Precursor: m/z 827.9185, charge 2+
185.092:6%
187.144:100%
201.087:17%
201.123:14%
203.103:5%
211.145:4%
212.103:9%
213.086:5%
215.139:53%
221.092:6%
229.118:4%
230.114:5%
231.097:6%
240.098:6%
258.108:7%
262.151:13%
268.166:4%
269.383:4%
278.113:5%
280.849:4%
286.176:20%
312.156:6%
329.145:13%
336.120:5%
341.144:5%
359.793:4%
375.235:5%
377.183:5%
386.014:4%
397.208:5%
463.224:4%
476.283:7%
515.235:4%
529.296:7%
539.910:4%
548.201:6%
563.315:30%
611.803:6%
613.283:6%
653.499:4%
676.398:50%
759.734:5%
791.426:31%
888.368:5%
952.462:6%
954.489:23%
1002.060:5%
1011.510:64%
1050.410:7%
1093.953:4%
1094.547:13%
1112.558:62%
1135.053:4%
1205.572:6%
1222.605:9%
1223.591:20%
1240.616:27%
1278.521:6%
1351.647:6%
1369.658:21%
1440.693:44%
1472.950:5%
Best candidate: TIAEQTGYDISTISR - 99%
Modified residues: none
Theoretical neutral mass: 1653.8210 Da
Precursor error: +0.9 ppm
Organism: Chlorobaculum tepidum
Measured neutral mass: 1653.822 Da
Residues the ladder does not order: T1-I2, S14-R15
Assigned peaks: [(187.144, "a2"), (1011.510, "y9"), (1112.558, "y10"), (215.139, "b2"), (676.398, "y6"), (1440.693, "y13"), (791.426, "y7"), (563.315, "y5"), (1240.616, "y11"), (954.489, "y8"), (1369.658, "y12"), (1223.591, "y11-NH3"), (286.176, "b3"), (201.087, "int(AE)"), (201.123, "int(IS)"), (1094.547, "y10-H2O"), (262.151, "y2"), (329.145, "int(AEQ)"), (212.103, "int(QT-H2O)"), (1222.605, "y11-H2O"), (476.283, "y4"), (258.108, "int(EQ)"), (1351.647, "y12-H2O"), (240.098, "int(EQ-H2O)"), (611.803, "y11-H2O++"), (221.092, "int(GY)"), (230.114, "int(QT)"), (397.208, "b4-H2O"), (336.120, "int(GYD)"), (375.235, "y3"), (268.166, "b3-H2O"), (229.118, "int(DI)")]

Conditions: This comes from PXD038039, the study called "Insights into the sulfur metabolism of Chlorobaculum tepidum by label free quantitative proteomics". organism=Chlorobaculum tepidum TLS. The peptides come from proteins digested with trypsin. Precursor fragmentation: HCD.